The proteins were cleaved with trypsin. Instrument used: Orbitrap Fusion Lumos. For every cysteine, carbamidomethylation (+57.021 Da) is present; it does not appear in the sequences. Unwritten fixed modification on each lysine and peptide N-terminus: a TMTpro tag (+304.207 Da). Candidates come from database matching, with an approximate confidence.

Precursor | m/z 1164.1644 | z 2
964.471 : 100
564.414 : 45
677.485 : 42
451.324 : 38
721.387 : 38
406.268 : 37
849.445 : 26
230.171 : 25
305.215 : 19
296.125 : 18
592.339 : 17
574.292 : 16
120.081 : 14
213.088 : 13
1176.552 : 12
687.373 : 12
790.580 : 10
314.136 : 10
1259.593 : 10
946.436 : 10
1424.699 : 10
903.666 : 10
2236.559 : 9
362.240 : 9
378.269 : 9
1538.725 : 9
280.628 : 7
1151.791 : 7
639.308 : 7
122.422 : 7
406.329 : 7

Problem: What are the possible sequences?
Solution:
1. TWEQDPDTFLIIIK, probability 99%

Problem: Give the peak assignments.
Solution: 120.081: immonium F; 213.088: DP internal; 296.125: PDT-H2O internal; 305.215: cleaved tag; 314.136: PDT internal; 378.269: a1; 406.268: b1; 451.324: y1; 564.414: y2; 574.292: PDTFL internal; 592.339: b2; 677.485: y3; 687.373: PDTFLI internal; 721.387: b3; 790.580: y4; 849.445: b4; 903.666: y5; 964.471: b5; 1151.791: y7; 1176.552: b7; 1259.593: b8-H2O; 1424.699: b9

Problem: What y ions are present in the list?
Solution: y1, y2, y3, y4, y5 and y7.

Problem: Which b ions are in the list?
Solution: b1, b2, b3, b4, b5, b7 and b9.

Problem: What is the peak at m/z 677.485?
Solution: m/z 677.485 is due to y3, that is, the last 3 residues (IIK), charge 1+.

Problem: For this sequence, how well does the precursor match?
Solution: With a calculated m/z of 1164.1608, the error comes to +3.1 ppm.